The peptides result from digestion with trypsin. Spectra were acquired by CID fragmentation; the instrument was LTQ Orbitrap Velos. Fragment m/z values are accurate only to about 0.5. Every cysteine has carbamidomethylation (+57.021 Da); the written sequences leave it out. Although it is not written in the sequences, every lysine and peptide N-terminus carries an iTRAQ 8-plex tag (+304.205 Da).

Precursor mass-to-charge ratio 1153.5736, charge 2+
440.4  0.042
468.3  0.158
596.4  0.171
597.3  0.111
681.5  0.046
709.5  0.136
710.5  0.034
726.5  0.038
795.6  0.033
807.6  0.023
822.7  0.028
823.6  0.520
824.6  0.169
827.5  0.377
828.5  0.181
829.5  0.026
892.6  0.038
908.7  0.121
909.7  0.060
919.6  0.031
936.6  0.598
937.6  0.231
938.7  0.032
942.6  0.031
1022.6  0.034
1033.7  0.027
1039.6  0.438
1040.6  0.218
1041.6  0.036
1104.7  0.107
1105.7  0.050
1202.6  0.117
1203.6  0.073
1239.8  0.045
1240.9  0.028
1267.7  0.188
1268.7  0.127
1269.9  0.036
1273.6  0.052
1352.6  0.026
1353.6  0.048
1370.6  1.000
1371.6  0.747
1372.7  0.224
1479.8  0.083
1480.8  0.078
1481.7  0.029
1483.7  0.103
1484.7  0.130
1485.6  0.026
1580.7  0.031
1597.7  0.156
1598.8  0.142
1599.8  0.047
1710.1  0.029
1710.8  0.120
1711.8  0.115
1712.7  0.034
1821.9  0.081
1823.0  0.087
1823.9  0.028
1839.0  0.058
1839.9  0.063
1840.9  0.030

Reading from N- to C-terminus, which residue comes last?
Arginine, i.e. R.

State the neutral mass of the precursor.
2305.133 Da, obtained as 2 × (m/z − 1.00728).

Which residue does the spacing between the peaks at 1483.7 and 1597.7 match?
The residue matching the gap of 114.0 is asparagine (N), residue mass 114.0.

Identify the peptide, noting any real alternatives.
  YQLNLPAYPDTECVYR (99%)

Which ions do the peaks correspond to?
| m/z | ion |
|---|---|
| 1370.6 | y11 |
| 1371.6 | y11 isotope |
| 936.6 | b5 |
| 823.6 | b4 |
| 1039.6 | y8 |
| 827.5 | y6 |
| 937.6 | b5 isotope |
| 1040.6 | y8 isotope |
| 1267.7 | b8 |
| 828.5 | y6 isotope |
| 596.4 | b2 |
| 824.6 | b4 isotope |
| 468.3 | b1 |
| 1597.7 | y13 |
| 1598.8 | y13 isotope |
| 709.5 | b3 |
| 1268.7 | b8 isotope |
| 908.7 | a5 |
| 1710.8 | y14 |
| 1202.6 | y9 |
| 1711.8 | y14 isotope |
| 597.3 | y4 |
| 1104.7 | b7 |
| 1483.7 | y12 |
| 1823.0 | y15-NH3 isotope |
| 1479.8 | b10 |
| 1821.9 | y15-NH3 |
| 1480.8 | b10 isotope |
| 1203.6 | y9 isotope |
| 1839.9 | y15 isotope |
| 1839.0 | y15 |
| 1273.6 | y10 |
| 1105.7 | b7 isotope |
| 1353.6 | y11-NH3 |
| 681.5 | a3 |
| 1239.8 | a8 |
| 440.4 | a1 |
| 726.5 | y5 |
| 710.5 | b3 isotope |
| 1022.6 | y8-NH3 |
| 795.6 | a4 |
| 919.6 | b5-NH3 |
| 942.6 | y7 |
| 1580.7 | y13-NH3 |
| 1033.7 | b6 |
| 1352.6 | y11-H2O |

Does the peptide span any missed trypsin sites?
No.